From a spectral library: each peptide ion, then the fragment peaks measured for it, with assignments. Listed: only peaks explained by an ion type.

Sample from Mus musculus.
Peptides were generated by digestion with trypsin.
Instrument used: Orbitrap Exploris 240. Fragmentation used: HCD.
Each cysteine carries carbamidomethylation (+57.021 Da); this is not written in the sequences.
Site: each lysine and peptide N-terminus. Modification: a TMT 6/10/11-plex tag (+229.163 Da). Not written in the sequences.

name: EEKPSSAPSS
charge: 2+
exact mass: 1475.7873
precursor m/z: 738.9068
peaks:
157.097:9 = PS-CO internal
185.092:23 = PS internal
193.082:7 = y2
272.124:5 = y3-H2O
290.135:48 = y3
331.225:7 = a1
343.161:5 = y4-H2O
359.219:15 = b1
361.173:6 = y4
460.267:8 = a2
488.261:21 = b2
515.309:18 = b5 2+
549.819:19 = b6-H2O 2+
558.825:93 = b6 2+
585.338:13 = b7-H2O 2+
594.343:100 = b7 2+
632.289:10 = y7
642.868:13 = b8 2+
677.380:5 = b9-H2O 2+
686.385:28 = b9 2+
729.901:20 = precursor-H2O 2+
817.531:8 = a3
845.525:23 = b3
989.552:8 = y8
1088.645:11 = a6
1098.631:9 = b6-H2O
1116.643:19 = b6
1118.595:8 = y9
1159.684:18 = a7
1169.665:4 = b7-H2O
1187.680:22 = b7
How sure: 90%